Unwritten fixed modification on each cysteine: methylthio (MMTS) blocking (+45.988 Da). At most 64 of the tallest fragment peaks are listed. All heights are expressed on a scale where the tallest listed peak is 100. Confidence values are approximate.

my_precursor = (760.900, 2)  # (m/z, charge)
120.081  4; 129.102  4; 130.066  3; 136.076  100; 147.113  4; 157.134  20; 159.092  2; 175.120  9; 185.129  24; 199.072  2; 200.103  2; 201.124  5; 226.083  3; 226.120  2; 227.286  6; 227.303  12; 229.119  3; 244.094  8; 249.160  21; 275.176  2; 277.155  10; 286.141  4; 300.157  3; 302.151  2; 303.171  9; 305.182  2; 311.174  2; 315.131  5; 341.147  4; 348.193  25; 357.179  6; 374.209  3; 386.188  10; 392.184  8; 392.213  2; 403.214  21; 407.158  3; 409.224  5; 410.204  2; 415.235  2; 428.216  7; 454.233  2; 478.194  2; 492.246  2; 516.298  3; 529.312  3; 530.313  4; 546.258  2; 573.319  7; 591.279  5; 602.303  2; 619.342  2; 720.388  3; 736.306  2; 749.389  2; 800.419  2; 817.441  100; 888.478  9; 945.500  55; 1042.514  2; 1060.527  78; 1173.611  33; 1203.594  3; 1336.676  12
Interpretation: ALYIDGAPFGLPMR
ID confidence: 99%
Theoretical neutral mass: 1519.7857 Da; Backbone bonds with an ion: 11 of 13; Residues the ladder does not order: A1-L2, P12-M13
Peak annotations:
* 175.120 = y_1
* 403.214 = y_3
* 516.298 = y_4
* 573.319 = y_5
* 720.388 = y_6
* 817.441 = y_7
* 409.224 = y_7²⁺
* 888.478 = y_8
* 945.500 = y_9
* 1060.527 = y_10
* 1173.611 = y_11
* 1336.676 = y_12
* 185.129 = b_2
* 348.193 = b_3
* 386.188 = y_3-NH3
* 800.419 = y_7-NH3
* 1042.514 = y_10-H2O
* 157.134 = a_2
* 201.124 = int(ID-CO)
* 226.120 = int(GAP)
* 229.119 = int(ID)
* 244.094 = int(DGA)
* 249.160 = int(LY-CO)
* 277.155 = int(LY)
* 286.141 = int(IDG)
* 302.151 = int(PFG)
* 341.147 = int(DGAP)
* 357.179 = int(IDGA)
* 392.184 = int(YID)
* 415.235 = int(PFGL)
* 120.081 = immonium F
* 136.076 = immonium Y

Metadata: Organism(s): Arabidopsis thaliana. Sample details: strain: Col-0; material: seedlings, 7-day-old; extract: streptavidin pull-down of biotinylated proteins, on-bead trypsin digest. Proteolytic enzyme: trypsin. Instrument used: Orbitrap Exploris 480. Fragmentation used: HCD.